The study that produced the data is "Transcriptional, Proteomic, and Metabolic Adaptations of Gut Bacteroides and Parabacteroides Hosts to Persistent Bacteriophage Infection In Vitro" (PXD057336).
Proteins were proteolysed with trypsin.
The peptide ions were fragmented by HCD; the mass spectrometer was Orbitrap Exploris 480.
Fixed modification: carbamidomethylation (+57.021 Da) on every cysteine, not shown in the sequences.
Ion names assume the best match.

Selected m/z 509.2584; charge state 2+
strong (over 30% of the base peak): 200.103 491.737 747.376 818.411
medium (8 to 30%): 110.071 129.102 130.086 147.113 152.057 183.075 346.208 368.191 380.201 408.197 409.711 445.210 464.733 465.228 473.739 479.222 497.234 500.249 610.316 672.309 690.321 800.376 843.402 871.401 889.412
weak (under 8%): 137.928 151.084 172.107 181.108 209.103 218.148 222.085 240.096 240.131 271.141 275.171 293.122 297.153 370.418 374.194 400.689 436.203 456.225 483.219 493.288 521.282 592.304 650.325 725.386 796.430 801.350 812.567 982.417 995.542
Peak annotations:
| m/z | ion |
|---|---|
| 147.113 | y1 +K |
| 218.148 | y2 +A |
| 275.171 | y3 +G |
| 346.208 | y4 +A |
| 497.234 | y5 +E[+21.9819] |
| 610.316 | y6 +I |
| 747.376 | y7 +H |
| 374.194 | y7++ |
| 818.411 | y8 +A |
| 409.711 | y8++ |
| 473.739 | y9++ +Q |
| 200.103 | b2 +AQ |
| 271.141 | b3 +A |
| 408.197 | b4 +H |
| 521.282 | b5 +I |
| 672.309 | b6 +E[+21.9819] |
| 400.689 | b8++ +AG |
| 871.401 | b9 +A |
| 436.203 | b9++ |
| 129.102 | y1-H2O |
| 130.086 | y1-NH3 |
| 479.222 | y5-H2O |
| 592.304 | y6-H2O |
| 464.733 | y9-H2O++ |
| 465.228 | y9-NH3++ |
| 183.075 | b2-NH3 |
| 172.107 | a2 |
| 380.201 | a4 |
| 493.288 | a5 |
| 843.402 | a9 |
| 500.249 | prec-H2O++ |
| 181.108 | int AH-CO |
| 209.103 | int AH |
| 110.071 | immonium H |
Interpretation: AQAHIEAGAK plus a sodium ion in place of a proton (+21.982 Da), site not determined
Match probability: 0.90
Neutral mass: 1016.502 Da